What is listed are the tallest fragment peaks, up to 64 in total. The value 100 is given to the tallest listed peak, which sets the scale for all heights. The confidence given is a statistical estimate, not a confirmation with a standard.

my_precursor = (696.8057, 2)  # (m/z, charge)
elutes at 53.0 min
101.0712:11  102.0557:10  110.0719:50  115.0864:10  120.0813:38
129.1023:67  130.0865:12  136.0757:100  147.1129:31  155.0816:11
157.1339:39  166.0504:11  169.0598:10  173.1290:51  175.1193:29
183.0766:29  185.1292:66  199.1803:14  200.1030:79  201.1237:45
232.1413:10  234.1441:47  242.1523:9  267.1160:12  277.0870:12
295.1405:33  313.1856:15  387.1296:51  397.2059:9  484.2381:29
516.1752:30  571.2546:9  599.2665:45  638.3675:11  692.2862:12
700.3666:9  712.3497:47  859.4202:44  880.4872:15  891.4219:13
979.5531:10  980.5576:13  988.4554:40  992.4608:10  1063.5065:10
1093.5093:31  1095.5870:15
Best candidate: EGAM(ox)EFLDSYSK (99%)
Intensity explained: 48% | Measured neutral mass: 1391.597 Da
Peak identities:
m/z 102.0557: a1
m/z 120.0813: imm F
m/z 129.1023: y1-H2O
m/z 130.0865: y1-NH3
m/z 136.0757: imm Y
m/z 147.1129: y1
m/z 169.0598: b2-H2O
m/z 234.1441: y2
m/z 277.0870: int(M(ox)E)
m/z 387.1296: b4-H2O
m/z 397.2059: y3
m/z 484.2381: y4
m/z 516.1752: b5-H2O
m/z 599.2665: y5
m/z 712.3497: y6
m/z 859.4202: y7
m/z 988.4554: y8

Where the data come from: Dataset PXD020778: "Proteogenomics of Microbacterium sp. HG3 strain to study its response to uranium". The sample was prepared from Microbacterium sp. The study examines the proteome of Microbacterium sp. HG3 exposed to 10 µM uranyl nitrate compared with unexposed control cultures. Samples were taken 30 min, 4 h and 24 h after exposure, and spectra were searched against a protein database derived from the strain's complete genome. Protease used: trypsin. Instrument of acquisition: Q Exactive HF.